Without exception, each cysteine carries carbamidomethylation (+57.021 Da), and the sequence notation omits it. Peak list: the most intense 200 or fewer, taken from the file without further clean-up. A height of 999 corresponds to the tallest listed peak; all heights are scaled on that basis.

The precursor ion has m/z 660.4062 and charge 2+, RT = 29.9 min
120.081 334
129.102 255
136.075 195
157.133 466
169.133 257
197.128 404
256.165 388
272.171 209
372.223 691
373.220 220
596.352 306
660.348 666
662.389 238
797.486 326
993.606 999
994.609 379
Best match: VGVAPVIAVIEPR
Match probability: 90%
Runners-up: nothing close
Calculated mass: 1318.7973 Da; Precursor error: +0.4 ppm; Precursor neutral mass: 1318.798 Da
Assigned peaks:
mz,ion
129.10,a2+
169.13,internal-PV-CO
197.13,internal-PV
256.17,b3+
272.17,y2+
596.35,y5-NH3+
797.49,y7+
993.61,y9+
994.61,y9+ isotope

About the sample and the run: Sample conditions: material: biological traces on historical clothing; extract: SDS-PAGE single band, trypsin digest. Cleaved with trypsin. Acquired on Orbitrap Astral.